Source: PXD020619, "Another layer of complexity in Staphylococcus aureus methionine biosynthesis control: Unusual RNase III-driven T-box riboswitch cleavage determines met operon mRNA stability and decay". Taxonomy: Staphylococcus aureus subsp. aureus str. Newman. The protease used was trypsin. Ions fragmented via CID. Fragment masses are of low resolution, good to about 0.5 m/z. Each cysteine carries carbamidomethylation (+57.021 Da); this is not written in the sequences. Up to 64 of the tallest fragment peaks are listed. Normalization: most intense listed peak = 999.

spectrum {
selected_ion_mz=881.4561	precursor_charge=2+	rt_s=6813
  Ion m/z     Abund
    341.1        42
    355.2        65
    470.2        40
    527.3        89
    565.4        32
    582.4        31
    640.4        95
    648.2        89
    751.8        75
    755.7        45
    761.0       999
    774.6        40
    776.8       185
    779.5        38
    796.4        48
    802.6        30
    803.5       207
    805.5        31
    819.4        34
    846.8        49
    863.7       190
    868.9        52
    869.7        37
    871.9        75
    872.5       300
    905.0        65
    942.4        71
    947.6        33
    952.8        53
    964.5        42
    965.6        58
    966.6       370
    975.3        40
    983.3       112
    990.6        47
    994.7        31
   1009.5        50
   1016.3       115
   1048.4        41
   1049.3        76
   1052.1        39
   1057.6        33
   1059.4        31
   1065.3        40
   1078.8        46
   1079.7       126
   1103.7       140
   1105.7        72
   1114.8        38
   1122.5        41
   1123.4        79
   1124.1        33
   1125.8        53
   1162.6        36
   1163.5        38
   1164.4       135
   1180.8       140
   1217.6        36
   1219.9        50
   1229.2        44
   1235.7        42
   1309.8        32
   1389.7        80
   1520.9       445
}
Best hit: QLPNETIYYLGDIGR(+10.01)
ID confidence: confident, 99%
Next best: none found
Formula: C73[13C]6H122N16[15N]4O25
Precursor mass error: +0.2 ppm
Share of listed intensity explained: 57%
Protein: Glutamate racemase (murI, A6QG53)
Residues: 24-38
Protein's organism: Staphylococcus aureus
Measured neutral mass: 1760.898 Da
Stretches of unproven order: Q1-L2, P3-N4, G11-D12, I13-R15
Fragment annotation:
355.2 → y3 +IGR(+10.01)
527.3 → y5 +GD
640.4 → y6 +L
803.5 → y7 +Y
966.6 → y8 +Y
1079.7 → y9 +I
1180.8 → y10 +T
1309.8 → y11 +E
1520.9 → y13 +PN
761.0 → y13^2
582.4 → b5
796.4 → b7 +TI
1122.5 → b9 +YY
1235.7 → b10 +L
1162.6 → y10-H2O
565.4 → b5-NH3
779.5 → b7-NH3
942.4 → b8-NH3
1105.7 → b9-NH3
1217.6 → b10-H2O
1389.7 → b12-H2O
872.5 → parent-H2O^2